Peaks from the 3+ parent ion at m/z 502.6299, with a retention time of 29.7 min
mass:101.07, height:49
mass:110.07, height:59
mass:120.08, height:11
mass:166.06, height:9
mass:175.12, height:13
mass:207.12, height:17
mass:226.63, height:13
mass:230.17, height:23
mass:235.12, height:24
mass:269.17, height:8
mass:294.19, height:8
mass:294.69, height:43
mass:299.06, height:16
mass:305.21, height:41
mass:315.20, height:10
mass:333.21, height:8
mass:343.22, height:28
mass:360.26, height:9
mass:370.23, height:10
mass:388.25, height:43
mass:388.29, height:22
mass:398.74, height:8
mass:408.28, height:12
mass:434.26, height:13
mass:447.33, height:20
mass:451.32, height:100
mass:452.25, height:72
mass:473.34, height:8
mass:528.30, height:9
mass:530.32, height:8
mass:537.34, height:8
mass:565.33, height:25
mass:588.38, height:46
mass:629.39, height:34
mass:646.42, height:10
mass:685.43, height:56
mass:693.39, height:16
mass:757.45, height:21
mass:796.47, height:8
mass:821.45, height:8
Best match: (tmtpro)-M(ox)IQQPHK(tmtpro)
Match confidence: 0.99
Explained intensity: 70%
Source protein: Adenosine kinase (ADK, P55263)
Residues: 93-99
Specificity: one end was not made by the enzyme
Order taken from the database: none
Annotated peaks: immonium Q at 101.07, immonium H at 110.07, internal-PH-CO at 207.12, internal-PH at 235.12, y_2++ at 294.69, cleaved tag at 305.21, y_3++ at 343.22, y_4-NH3++ at 398.74, y_1 at 451.32, b_1 at 452.25, a_2 at 537.34, b_2 at 565.33, y_2 at 588.38, b_3-CH4SO at 629.39, y_3 at 685.43, b_3 at 693.39, b_4-CH4SO at 757.45, y_4-NH3 at 796.47, b_4 at 821.45

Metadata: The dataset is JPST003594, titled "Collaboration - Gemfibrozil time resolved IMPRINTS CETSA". Organism of origin: Homo sapiens. Sample details: strain: PC3; fraction: 12. Protease for the digest: trypsin. Setup: Q Exactive, HCD.